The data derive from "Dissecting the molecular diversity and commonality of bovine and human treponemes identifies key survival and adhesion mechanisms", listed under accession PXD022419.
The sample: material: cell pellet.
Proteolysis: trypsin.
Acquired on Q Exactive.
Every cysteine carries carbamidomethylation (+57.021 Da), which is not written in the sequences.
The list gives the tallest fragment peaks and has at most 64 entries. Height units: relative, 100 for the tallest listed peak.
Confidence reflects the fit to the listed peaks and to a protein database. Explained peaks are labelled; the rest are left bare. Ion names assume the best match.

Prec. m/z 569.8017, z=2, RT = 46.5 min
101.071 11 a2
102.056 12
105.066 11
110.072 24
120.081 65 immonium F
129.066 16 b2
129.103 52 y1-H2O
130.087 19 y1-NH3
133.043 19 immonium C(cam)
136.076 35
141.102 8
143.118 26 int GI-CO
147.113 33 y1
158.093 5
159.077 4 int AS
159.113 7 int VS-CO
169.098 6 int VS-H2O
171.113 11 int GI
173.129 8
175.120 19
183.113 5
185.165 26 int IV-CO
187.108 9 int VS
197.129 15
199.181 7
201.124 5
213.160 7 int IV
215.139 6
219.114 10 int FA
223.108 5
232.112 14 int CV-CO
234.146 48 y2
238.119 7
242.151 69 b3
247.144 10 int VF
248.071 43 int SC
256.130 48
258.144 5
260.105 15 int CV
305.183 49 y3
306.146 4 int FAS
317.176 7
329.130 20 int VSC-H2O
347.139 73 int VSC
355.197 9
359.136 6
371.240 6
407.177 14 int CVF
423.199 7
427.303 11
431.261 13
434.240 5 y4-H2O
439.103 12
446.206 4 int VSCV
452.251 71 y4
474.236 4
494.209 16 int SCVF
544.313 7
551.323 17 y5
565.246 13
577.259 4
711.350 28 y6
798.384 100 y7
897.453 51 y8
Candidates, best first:
1. AGIVSCVFASK | 0.99
Chemical formula: C50H83N13O15S
Precursor error: +3.2 ppm
Explained intensity: 75%
Order taken from the database: A1-G2